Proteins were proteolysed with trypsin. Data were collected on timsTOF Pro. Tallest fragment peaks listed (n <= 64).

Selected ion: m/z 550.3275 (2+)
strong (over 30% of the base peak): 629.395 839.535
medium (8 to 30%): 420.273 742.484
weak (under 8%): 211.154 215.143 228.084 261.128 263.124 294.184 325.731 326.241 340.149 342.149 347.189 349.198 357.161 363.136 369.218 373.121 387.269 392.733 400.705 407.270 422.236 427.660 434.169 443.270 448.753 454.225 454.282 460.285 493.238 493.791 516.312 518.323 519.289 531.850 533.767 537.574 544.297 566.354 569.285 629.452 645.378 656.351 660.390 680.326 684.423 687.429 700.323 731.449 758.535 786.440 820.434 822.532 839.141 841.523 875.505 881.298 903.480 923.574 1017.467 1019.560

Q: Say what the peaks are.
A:
m/z 516.31: y(4)+
m/z 629.40: y(5)+
m/z 742.48: y(6)+
m/z 839.54: y(7)+
m/z 420.27: y(7)++
m/z 493.79: y(8)++
m/z 261.13: b(2)+
m/z 294.18: b(3)-CH4SO+
m/z 407.27: b(4)-CH4SO+
m/z 566.35: internal PLIIE

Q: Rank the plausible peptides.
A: IM[Oxidation]PLIIEVR (confidence 95%)

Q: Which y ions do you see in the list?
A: y4, y5, y6, y7 and y8.

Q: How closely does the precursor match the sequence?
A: Computed m/z 550.3308, giving -6.0 ppm error.

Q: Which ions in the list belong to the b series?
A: b2.